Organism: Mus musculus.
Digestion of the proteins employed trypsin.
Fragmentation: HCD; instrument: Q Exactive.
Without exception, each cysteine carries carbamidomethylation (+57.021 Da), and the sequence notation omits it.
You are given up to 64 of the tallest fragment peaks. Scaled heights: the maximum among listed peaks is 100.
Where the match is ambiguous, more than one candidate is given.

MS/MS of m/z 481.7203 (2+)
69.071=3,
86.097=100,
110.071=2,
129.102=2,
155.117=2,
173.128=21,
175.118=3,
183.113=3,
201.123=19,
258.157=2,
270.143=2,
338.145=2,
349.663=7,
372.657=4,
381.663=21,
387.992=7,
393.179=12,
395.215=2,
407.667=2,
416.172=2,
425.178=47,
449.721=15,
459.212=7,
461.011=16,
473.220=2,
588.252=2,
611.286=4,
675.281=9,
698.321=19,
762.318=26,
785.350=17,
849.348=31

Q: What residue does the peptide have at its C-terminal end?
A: R = arginine.

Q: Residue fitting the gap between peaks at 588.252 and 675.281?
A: The separation is 87.029, consistent with serine (S) at residue mass 87.032.

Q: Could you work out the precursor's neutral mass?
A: 961.426 Da, where the mass equals 2 times (m/z − 1.00728).

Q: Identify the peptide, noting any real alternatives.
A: ISSSEHM(+15.99)R
Confidence: firm
Not ruled out: nothing close

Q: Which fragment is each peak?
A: 86.097 -> imm L/I, 110.071 -> imm H, 173.128 -> a(2), 175.118 -> y(1), 183.113 -> b(2)-H2O, 201.123 -> b(2), 258.157 -> y(2)-CH4SO, 270.143 -> b(3)-H2O, 338.145 -> y(5)²⁺, 349.663 -> y(6)-CH4SO²⁺, 372.657 -> y(6)-H2O²⁺, 381.663 -> y(6)²⁺, 393.179 -> y(7)-CH4SO²⁺, 395.215 -> y(3)-CH4SO, 416.172 -> y(7)-H2O²⁺, 425.178 -> y(7)²⁺, 449.721 -> precursor-CH4SO²⁺, 459.212 -> y(3), 588.252 -> y(4), 611.286 -> y(5)-CH4SO, 675.281 -> y(5), 698.321 -> y(6)-CH4SO, 762.318 -> y(6), 785.350 -> y(7)-CH4SO, 849.348 -> y(7)

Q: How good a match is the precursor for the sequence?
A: Theoretical m/z = 481.7216, thus error = -2.8 ppm.

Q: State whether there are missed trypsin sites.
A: Missed sites: 0.

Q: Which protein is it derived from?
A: Myomesin 2 (Myom2, Q14BI5), residues 1271 to 1278.